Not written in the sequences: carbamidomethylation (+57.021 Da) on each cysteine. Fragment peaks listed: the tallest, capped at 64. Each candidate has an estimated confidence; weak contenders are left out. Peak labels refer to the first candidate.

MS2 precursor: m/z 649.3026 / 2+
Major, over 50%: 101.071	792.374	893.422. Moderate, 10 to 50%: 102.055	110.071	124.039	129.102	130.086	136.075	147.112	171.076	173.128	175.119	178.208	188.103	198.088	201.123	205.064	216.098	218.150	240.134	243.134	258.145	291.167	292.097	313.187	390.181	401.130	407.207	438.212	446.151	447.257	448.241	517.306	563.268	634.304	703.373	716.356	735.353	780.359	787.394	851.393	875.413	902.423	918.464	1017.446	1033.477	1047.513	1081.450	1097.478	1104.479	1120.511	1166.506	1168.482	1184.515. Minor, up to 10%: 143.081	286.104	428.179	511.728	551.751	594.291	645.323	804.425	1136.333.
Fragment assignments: 147.11 y1 +K; 218.15 y2 +A; 448.24 y4 +TE; 634.30 y6 +AD; 792.37 y8 +GT; 893.42 y9 +T; 1097.48 y11 +GM(ox); 1184.52 y12 +S; 201.12 b2 +IS; 258.15 b3 +G; 129.10 y1-H2O; 130.09 y1-NH3; 875.41 y9-H2O; 438.21 y9-H2O 2+; 511.73 y10-H2O 2+; 1033.48 y11-CH4SO; 1120.51 y12-CH4SO; 1166.51 y12-H2O; 240.13 b3-H2O; 173.13 a2; 205.06 internal-GM(ox); 292.10 internal-SGM(ox); 102.06 imm(E)
Match: ISGM(ox)TGTADTEAK - 99%
Mods: oxidation on M4
Formula: C51H88N14O23S
Precursor error: +3.0 ppm
Backbone bonds with an ion: 9 of 12
Measured neutral mass: 1296.591 Da
Residues the ladder does not order: G6-T7, A8-D9, T10-E11

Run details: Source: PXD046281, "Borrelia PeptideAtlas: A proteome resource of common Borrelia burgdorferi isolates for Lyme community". Sample: Borreliella burgdorferi. The sample: run type: fraction series; strain: B31-5A4; extract: total proteome, high pH reversed-phase fractionation; fraction: fraction 4.